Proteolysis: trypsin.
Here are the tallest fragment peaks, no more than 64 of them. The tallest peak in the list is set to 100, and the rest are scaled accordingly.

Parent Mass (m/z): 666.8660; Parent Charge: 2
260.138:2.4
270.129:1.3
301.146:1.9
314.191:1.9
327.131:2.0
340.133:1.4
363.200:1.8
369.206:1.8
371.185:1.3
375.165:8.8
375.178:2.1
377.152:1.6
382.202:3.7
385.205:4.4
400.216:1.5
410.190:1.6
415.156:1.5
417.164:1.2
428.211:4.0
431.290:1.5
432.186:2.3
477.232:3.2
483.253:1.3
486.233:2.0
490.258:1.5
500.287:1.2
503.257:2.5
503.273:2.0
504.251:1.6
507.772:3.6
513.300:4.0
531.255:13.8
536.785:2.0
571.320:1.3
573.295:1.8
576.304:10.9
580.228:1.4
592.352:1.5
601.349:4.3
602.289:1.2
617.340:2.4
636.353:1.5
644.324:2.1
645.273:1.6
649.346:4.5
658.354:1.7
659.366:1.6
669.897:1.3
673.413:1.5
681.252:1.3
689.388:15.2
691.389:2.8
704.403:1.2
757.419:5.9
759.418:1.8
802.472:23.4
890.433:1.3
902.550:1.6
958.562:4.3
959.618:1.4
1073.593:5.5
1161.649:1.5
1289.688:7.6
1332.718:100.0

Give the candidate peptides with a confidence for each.
MKDGVILVNTSR, firm, 99%

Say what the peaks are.
363.200 y3+ | 477.232 y4+ | 576.304 y5+ | 689.388 y6+ | 802.472 y7+ | 958.562 y9+ | 1073.593 y10+ | 601.349 y11++ | 260.138 b2+ | 375.165 b3+ | 432.186 b4+ | 531.255 b5+ | 757.419 b7+ | 415.156 b4-NH3+ | 503.257 a5+ | 658.354 prec-NH3++ | 1332.718 prec+ | 301.146 internal KDG | 385.205 internal DGVI | 400.216 internal KDGV